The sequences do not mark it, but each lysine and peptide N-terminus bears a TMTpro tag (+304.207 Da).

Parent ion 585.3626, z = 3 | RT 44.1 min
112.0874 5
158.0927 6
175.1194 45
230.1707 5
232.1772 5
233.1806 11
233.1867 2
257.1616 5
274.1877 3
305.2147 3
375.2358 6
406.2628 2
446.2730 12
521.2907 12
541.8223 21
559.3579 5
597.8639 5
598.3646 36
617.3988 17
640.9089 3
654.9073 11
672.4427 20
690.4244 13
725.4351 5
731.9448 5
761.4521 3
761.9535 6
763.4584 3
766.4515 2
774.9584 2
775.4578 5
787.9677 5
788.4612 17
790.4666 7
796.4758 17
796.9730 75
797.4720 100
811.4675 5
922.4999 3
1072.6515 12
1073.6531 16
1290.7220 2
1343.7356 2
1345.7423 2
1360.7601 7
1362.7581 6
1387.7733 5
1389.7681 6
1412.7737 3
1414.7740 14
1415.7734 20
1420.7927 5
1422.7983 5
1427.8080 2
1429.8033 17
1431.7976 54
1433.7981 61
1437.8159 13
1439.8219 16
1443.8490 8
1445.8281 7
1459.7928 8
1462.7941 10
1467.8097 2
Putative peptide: TDKELIATVR (99%)
Molecular formula: C65[13C]14H138N16[15N]4O23 | Error: +3.7 ppm | Intensity explained: 29% | Bond coverage: 8 of 9 | Source protein: Flotillin-2 (Flot2, Q60634) | Location: 278-287 | Species: Mus musculus | Stretches of unproven order: K3-E4
Fragment matches: 175.12 (y1), 274.19 (y2), 375.24 (y3), 446.27 (y4), 559.36 (y5), 672.44 (y6), 617.40 (y8^2), 406.26 (b1), 521.29 (b2), 541.82 (b4^2), 598.36 (b5^2), 654.91 (b6^2), 690.42 (b7^2), 158.09 (y1-NH3), 257.16 (y2-NH3), 731.94 (b8-H2O^2), 790.47 (internal DKEL), 112.09 (Imm-R-NH3), 305.21 (whole tag)

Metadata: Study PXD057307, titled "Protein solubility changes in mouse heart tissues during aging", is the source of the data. Sample species: Mus musculus. The sample: material: heart tissue; fraction: 40. Digested with trypsin. MS/MS on Q Exactive HF, fragmentation by HCD.